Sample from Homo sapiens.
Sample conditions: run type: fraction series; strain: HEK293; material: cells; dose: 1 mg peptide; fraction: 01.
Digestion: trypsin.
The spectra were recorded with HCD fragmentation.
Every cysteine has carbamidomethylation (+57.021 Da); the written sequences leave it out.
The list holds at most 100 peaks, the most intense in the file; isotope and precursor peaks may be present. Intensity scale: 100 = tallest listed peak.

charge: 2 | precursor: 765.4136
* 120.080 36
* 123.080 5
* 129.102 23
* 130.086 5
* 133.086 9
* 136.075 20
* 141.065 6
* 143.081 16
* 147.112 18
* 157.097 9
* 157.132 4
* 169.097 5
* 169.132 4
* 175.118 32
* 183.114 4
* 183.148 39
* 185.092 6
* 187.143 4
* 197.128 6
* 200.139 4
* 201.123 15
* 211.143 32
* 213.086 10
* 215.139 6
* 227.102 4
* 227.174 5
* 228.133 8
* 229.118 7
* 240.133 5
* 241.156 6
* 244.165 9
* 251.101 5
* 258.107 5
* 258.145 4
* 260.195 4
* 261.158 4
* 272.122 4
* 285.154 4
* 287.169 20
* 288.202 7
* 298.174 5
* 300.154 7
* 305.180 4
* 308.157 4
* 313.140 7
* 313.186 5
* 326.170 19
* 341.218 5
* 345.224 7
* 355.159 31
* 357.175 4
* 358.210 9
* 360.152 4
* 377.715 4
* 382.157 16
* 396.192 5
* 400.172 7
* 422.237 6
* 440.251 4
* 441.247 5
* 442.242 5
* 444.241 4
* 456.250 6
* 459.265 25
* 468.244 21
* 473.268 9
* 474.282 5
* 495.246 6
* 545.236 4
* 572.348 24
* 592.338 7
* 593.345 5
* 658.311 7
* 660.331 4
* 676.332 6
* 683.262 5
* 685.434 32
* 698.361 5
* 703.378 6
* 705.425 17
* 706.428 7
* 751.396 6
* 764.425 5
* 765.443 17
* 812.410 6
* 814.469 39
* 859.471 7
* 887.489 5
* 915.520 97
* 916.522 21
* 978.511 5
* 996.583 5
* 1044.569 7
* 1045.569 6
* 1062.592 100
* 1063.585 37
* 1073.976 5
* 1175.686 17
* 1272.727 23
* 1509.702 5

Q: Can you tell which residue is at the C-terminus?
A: R = arginine.

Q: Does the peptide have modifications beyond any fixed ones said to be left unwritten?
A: Yes, namely carbamylation on the N-terminus.

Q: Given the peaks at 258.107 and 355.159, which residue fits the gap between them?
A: Between the peaks lies a gap of 97.052, matching proline (P), for which the residue mass is 97.053.

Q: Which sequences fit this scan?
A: [Carbamyl]-VDPLFTELLNGIR
Reliability: 0.99
Lower-ranked matches: none in contention

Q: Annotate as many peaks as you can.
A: [(1062.592, "y9"), (915.520, "y8"), (183.148, "int(PL-28)"), (814.469, "y7"), (120.080, "imm. F"), (685.434, "y6"), (211.143, "int(PL)"), (175.118, "y1"), (355.159, "b3"), (459.265, "y4"), (572.348, "y5"), (1272.727, "y11"), (468.244, "b4"), (916.522, "y8 isotope"), (326.170, "int(DPL)"), (1175.686, "y10"), (143.081, "b1"), (213.086, "int(DP)"), (358.210, "int(PLF)"), (228.133, "int(LN)"), (345.224, "y3"), (1044.569, "y9-18"), (288.202, "y2"), (1045.569, "y9-18 isotope"), (185.092, "int(DP-28)"), (341.218, "int(LLN)"), (258.107, "b2"), (442.242, "y4-17"), (227.174, "int(LL)"), (440.251, "a4"), (285.154, "int(LNG)"), (261.158, "int(LF)"), (200.139, "int(LN-28)")]